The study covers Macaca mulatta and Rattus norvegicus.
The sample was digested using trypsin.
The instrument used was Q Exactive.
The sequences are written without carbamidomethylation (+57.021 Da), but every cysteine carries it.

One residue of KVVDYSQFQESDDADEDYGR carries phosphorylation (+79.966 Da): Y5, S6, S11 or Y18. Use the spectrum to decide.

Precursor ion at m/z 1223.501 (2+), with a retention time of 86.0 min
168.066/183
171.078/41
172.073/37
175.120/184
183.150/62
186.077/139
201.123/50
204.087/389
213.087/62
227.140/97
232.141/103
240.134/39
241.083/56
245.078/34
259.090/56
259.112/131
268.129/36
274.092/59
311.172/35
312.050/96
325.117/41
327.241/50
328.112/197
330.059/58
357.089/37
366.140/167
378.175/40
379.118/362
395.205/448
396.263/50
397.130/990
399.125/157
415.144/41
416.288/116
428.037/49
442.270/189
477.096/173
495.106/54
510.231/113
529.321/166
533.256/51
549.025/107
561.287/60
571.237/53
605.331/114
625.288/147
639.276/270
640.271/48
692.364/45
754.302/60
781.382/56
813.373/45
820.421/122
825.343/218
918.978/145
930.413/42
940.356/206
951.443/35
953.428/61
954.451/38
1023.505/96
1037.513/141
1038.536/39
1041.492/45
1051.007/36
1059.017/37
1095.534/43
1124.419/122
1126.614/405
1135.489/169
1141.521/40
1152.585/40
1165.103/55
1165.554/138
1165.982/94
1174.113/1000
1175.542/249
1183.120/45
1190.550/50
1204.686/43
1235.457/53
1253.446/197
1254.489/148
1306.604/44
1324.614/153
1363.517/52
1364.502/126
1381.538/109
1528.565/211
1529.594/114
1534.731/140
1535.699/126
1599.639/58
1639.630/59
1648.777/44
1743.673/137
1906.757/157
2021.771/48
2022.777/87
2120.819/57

With the modification at S11, the peptide reads KVVDYSQFQES[+79.9663]DDADEDYGR. S11 fits b(6) at 692.364 and b(7) at 820.421; the alternative, S6, fails to. S11 accounts for b(5) at 605.331, b(6) at 692.364 and b(7) at 820.421, which Y5 cannot do. Ion evidence (y(3) at 395.205, y(5) at 639.276 and y(7) at 825.343) fits S11, not Y18.

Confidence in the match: 90%
Fragment assignments: 175.120: y(1) | 232.141: y(2) | 327.241: b(3) | 378.175: y(3)-NH3 | 395.205: y(3) | 442.270: b(4) | 510.231: y(4) | 605.331: b(5) | 639.276: y(5) | 692.364: b(6) | 754.302: y(6) | 820.421: b(7) | 825.343: y(7) | 1124.419: y(10)-H3PO4 | 1743.673: y(15)-H3PO4 | 1906.757: y(16)-H3PO4 | 2021.771: y(17)-H3PO4 | 2022.777: y(17)-H3PO4 isotope